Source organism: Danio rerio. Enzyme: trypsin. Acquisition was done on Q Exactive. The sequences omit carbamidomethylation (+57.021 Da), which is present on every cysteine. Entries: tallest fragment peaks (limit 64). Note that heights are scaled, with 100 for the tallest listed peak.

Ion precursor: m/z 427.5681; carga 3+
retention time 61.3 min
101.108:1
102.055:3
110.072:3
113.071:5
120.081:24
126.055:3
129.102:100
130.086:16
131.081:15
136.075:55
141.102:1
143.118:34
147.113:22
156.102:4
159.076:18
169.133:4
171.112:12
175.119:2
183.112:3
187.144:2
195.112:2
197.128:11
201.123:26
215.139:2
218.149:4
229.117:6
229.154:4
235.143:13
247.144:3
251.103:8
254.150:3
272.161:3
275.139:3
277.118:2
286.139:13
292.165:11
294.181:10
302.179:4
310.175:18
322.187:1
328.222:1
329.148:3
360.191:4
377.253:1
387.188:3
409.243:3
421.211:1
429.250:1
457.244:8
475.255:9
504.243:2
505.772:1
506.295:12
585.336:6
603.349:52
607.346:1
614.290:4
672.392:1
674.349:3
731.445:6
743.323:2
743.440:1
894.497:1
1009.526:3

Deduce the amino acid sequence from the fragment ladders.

The precursor ion (m/z 427.5681, charge 3+) has a neutral mass of 1279.682 Da.

Reading from the C-terminal end, the y series starts at water plus a proton (19.018):
y1 147.113: +128.095 = K
y2 310.175: +163.062 = Y
y3 409.243: +99.068 = V
y4 506.295: +97.052 = P
y5 603.349: +97.054 = P
y6 731.445: +128.096 = K
y7 894.497: +163.052 = Y
y8 1009.526: +115.029 = D
From the last y ion up to MH+: 271.16 = a gap of unknown composition

b series, reading in from the N-terminus, initial value a proton (1.007):
b2 159.076: +158.069 = a gap that may be A + S, or G + T (this step gives no order)
b3 272.161: +113.085 = L/I
b4 387.188: +115.027 = D

That gives [158.069]LDYKPPVYK; these steps do not settle the rest. L = Leu or Ile.

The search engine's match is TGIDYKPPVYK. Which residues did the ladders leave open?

158.069: TG, 158.069 by calculation
Calculated mass 1279.681 Da; observed 1279.682 Da.

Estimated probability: 0.99
What each peak is: y(1)-H2O (129.102); imm(Y) (136.075); y(5) (603.349); y(1) (147.113); y(2) (310.175); b(2) (159.076); y(1)-NH3 (130.086); a(2) (131.081); int. GID (286.139); y(4) (506.295); y(2)-H2O (292.165); int. PPV (294.181); int. PPVY (457.244); y(6) (731.445); y(5)^2 (302.179); int. PVY (360.191); y(8) (1009.526); b(4) (387.188); b(3) (272.161); b(3)-H2O (254.150); y(3) (409.243); int. DYKP (504.243); y(7) (894.497); imm(K) (101.108)